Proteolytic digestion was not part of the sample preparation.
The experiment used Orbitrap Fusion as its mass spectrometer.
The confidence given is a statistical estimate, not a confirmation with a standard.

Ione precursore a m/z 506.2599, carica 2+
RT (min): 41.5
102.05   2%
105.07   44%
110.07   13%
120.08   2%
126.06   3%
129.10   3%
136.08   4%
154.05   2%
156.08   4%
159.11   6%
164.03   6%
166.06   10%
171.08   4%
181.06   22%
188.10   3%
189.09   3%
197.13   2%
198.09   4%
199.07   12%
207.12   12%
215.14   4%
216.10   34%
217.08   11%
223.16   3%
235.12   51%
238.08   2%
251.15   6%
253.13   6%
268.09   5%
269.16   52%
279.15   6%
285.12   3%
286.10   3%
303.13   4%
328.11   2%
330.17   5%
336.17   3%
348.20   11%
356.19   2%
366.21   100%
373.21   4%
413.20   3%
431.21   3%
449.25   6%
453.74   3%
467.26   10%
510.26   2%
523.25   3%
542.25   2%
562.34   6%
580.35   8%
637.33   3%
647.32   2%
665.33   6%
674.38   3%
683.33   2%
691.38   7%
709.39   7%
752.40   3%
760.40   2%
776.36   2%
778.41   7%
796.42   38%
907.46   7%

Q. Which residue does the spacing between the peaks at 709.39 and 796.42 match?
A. The difference is 87.03, which corresponds to serine (S), residue mass 87.03.

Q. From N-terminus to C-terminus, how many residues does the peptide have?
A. Length: 9 residues.

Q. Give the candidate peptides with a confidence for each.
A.
1. SQSELTPHL (very high)

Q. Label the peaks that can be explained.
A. y2 at 269.16, y3 at 366.21, y4 at 467.26, y5 at 580.35, y6 at 709.39, y7 at 796.42, b2 at 216.10, b3 at 303.13, y2-H2O at 251.15, y3-H2O at 348.20, y4-H2O at 449.25, y5-H2O at 562.34, y6-H2O at 691.38, y7-H2O at 778.41, y8-NH3 at 907.46, y8-H2O++ at 453.74, b2-H2O at 198.09, b2-NH3 at 199.07, b3-H2O at 285.12, b3-NH3 at 286.10, a2 at 188.10, internal SE-CO at 189.09, internal LT-H2O at 197.13, internal PH-CO at 207.12, internal LT at 215.14, internal SE at 217.08, internal PH at 235.12, internal SEL at 330.17, internal TPH at 336.17, internal SELT at 431.21, E immonium at 102.05, H immonium at 110.07

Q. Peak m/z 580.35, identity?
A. Identity of m/z 580.35: y5 - the last 5 residues (LTPHL), charge 1+.

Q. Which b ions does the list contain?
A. b2 and b3.

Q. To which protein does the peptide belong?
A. Meiosis regulator and mRNA stability factor 1 (MARF1, Q9Y4F3), residues 242 to 250.

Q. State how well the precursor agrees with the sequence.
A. The calculated m/z equals 506.2589; accordingly, the error equals +1.9 ppm.